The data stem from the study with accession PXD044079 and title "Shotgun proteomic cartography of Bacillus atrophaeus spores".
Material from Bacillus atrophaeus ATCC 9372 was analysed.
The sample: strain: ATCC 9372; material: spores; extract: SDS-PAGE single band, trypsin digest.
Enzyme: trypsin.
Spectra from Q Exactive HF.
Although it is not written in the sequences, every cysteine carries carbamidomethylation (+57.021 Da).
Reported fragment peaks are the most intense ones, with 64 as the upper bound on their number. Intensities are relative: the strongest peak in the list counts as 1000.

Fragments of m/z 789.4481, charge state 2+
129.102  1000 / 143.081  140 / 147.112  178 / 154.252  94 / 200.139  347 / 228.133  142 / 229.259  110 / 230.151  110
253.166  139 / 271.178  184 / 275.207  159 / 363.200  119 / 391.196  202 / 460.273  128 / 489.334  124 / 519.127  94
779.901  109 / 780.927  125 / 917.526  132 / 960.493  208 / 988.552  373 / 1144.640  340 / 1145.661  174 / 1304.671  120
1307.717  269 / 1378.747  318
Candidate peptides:
  AKAYGVAEAVELTKK [firm]
Mods: none; Formula: C71H120N18O22; Precursor error: -0.5 ppm; Explained intensity: 78%; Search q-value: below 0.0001; Species: Bacillus atrophaeus; Observed mass: 1576.882 Da
Fragment matches:
129.102  1000 "y1-H2O" / 143.081  140 "none" / 147.112  178 "y1" / 154.252  94 "none" / 200.139  347 "b2" / 228.133  142 "int GVA" / 229.259  110 "none" / 230.151  110 "int TK"
253.166  139 "b3-H2O" / 271.178  184 "b3" / 275.207  159 "y2" / 363.200  119 "int KAY" / 391.196  202 "int AYGV" / 460.273  128 "none" / 489.334  124 "y4" / 519.127  94 "none"
779.901  109 "none" / 780.927  125 "parent-NH3++" / 917.526  132 "y8" / 960.493  208 "none" / 988.552  373 "y9" / 1144.640  340 "y11" / 1145.661  174 "none" / 1304.671  120 "none"
1307.717  269 "y12" / 1378.747  318 "y13"